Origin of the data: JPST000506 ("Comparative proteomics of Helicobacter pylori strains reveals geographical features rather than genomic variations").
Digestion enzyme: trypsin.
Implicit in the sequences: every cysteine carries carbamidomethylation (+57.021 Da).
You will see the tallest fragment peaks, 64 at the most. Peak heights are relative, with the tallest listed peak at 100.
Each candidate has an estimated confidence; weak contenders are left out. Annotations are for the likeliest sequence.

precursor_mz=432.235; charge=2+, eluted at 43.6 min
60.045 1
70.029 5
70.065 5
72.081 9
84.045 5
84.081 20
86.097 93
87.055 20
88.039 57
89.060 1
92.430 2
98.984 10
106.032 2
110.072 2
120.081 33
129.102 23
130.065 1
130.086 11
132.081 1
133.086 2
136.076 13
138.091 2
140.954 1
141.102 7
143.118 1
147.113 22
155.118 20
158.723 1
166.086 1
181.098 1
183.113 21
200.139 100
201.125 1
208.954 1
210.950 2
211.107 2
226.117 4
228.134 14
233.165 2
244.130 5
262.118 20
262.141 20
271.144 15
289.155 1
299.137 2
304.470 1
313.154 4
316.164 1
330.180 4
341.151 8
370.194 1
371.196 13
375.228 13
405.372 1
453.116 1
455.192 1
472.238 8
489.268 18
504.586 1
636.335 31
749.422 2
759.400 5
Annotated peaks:
  147.113 y1
  262.141 y2
  375.228 y3
  489.268 y4
  636.335 y5
  749.422 y6
  228.134 b2
  129.102 y1-H2O
  130.086 y1-NH3
  244.130 y2-H2O
  472.238 y4-NH3
  211.107 b2-NH3
  87.055 a1
  200.139 a2
  262.118 internal FN
  84.081 Imm-K-NH3
  86.097 Imm-L/I
  88.039 Imm-D
  120.081 Imm-F
Candidate: NLFNLDK - high, 99%
Modified residues: none
Chemical formula: C39H62N10O12
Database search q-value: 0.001
From protein: Glutamyl-tRNA reductase (hemA, P56125)
Position in protein: 424-430
Order not fixed by the main ion series: none